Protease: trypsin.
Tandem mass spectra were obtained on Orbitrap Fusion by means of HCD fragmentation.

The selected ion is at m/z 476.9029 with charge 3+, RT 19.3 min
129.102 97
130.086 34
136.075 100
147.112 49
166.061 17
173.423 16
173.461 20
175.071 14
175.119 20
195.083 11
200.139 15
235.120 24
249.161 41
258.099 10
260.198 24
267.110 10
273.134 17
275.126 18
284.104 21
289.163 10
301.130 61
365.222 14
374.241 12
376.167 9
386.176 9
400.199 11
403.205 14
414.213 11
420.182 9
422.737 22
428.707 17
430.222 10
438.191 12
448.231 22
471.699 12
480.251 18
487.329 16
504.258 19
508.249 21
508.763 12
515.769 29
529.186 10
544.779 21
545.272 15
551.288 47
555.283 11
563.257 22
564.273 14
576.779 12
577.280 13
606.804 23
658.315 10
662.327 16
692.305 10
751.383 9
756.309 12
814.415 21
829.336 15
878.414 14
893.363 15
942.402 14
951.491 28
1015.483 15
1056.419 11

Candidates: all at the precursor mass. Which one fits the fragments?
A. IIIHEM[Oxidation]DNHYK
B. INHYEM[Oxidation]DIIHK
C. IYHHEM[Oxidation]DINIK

C fits best.

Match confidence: 99%
Matched peaks: y1-H2O at 129.102, y1-NH3 at 130.086, Imm-Y at 136.075, y1 at 147.112, a2 at 249.161, y2 at 260.198, y3 at 374.241, b3 at 414.213, int YHH at 438.191, b7++ at 471.699, y4 at 487.329, y8++ at 508.249, y9-CH4SO++ at 544.779, y9++ at 576.779, y9++ isotope at 577.280, y10++ at 658.315, y7 at 878.414, y8-CH4SO at 951.491, y8 at 1015.483